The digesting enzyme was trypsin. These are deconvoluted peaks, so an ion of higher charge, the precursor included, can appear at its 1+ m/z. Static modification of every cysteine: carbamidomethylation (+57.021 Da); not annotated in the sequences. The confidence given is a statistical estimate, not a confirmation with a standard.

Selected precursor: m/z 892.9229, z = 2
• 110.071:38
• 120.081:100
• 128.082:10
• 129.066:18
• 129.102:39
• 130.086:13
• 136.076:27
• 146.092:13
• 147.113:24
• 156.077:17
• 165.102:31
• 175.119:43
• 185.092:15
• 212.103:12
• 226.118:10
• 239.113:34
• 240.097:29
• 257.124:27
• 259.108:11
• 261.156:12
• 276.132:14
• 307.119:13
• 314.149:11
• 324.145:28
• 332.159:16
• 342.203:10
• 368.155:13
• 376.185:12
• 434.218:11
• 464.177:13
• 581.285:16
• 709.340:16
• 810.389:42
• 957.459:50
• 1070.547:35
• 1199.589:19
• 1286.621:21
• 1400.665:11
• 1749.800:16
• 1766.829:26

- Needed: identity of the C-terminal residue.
  Arginine (R)

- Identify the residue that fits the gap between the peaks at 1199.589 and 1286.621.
  With a residue mass of 87.032, serine (S) matches the gap of 87.032.

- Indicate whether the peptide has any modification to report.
  No reportable modification.

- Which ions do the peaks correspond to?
  175.119 [y1 +R], 434.218 [y3 +MQ], 581.285 [y4 +F], 709.340 [y5 +Q], 810.389 [y6 +T], 957.459 [y7 +F], 1070.547 [y8 +L], 1199.589 [y9 +E], 1286.621 [y10 +S], 1400.665 [y11 +N], 257.124 [b2 +QQ], 239.113 [b2-H2O], 240.097 [b2-NH3], 368.155 [b3-NH3], 276.132 [internal-QF], 120.081 [immonium F]

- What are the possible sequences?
  QQQNSELFTQFMQR, 99%

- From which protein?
  Ubiquilin-4 (LOC118273975, A0A9R0DBE0, Spodoptera frugiperda), residues 445 to 458.

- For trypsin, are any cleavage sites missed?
  Zero missed sites.

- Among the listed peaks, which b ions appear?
  b2.

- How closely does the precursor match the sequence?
  theoretical_mz=892.9229; error=0.0 ppm.